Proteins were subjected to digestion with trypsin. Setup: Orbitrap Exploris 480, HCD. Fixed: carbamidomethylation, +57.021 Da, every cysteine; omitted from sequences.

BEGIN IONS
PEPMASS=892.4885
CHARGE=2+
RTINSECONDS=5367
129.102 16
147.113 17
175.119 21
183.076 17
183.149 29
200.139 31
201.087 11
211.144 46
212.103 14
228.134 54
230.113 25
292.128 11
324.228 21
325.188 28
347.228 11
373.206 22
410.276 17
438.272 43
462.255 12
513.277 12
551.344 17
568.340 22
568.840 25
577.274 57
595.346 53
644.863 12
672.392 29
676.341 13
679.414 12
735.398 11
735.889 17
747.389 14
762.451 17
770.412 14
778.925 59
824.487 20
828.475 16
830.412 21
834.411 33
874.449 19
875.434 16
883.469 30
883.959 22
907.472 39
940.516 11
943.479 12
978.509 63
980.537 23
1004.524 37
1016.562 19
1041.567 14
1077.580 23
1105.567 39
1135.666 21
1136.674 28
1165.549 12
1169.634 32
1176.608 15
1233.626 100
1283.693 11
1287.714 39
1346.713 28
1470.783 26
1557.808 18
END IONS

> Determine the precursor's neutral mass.
It is 1782.962 Da, since (m/z − 1.00728) × 2 gives that value.

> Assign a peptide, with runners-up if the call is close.
- INPLIGATGLSAVPM(+15.99)ASR 99%

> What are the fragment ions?
1233.626 y13
778.925 y16 2+
577.274 y5
228.134 b2
211.144 int(PL)
438.272 b4
1105.567 y11
1287.714 b14-NH3
1004.524 y10
834.411 y8
1169.634 y13-CH4SO
200.139 a2
183.149 int(PL-CO)
325.188 b3
1346.713 y14
230.113 int(GAT)
324.228 int(PLI)
175.119 y1
762.451 b8-H2O
410.276 a4
1176.608 y12
747.389 y7
212.103 int(NP)
770.412 y16-NH3 2+
1041.567 y11-CH4SO
676.341 y6
513.277 y5-CH4SO
679.414 b7
940.516 y10-CH4SO